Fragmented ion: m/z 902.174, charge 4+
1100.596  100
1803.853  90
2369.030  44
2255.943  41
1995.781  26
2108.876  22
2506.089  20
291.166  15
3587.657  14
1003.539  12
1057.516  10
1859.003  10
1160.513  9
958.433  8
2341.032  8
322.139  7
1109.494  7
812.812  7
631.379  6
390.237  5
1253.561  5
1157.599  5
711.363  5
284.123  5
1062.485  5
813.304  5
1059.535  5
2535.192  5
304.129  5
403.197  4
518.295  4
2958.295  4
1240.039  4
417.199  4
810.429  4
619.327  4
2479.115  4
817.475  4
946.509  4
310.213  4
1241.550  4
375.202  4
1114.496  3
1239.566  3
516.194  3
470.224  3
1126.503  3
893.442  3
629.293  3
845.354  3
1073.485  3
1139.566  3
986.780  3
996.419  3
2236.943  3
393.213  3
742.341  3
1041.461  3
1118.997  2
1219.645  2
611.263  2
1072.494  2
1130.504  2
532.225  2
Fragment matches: 291.166 [y3] | 390.237 [y4] | 518.295 [y5] | 631.379 [y6] | 817.475 [y8] | 946.509 [y9] | 1003.539 [y10] | 1100.596 [y11] | 619.327 [y12^2] | 2535.192 [y24] | 1062.485 [y29^3] | 322.139 [b3] | 1995.781 [b18] | 2108.876 [b19] | 2255.943 [b20] | 2369.030 [b21] | 2506.089 [b22] | 1253.561 [b22^2] | 1219.645 [y12-H2O] | 304.129 [b3-H2O] | 403.197 [b4-H2O] | 2958.295 [b27-NH3] | 2341.032 [a21] | 284.123 [int. PGE] | 470.224 [int. PGESV]
First choice: YGTVWSDYVGGTQGDLEEIFLHPGESVIQVSGK and a calcium ion in place of two protons (+37.947 Da), position not fixed by the fragments (0.40); something unlisted (0.60)
Neutral mass: 3604.667 Da

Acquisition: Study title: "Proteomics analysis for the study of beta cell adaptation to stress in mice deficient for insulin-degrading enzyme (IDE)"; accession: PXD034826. The sample was taken from Mus musculus. Sample details: strain: NOD; material: pancreatic islets. Enzymatic digestion was performed using trypsin. Run on timsTOF. The software merged each recognised isotope cluster into one peak at charge 1.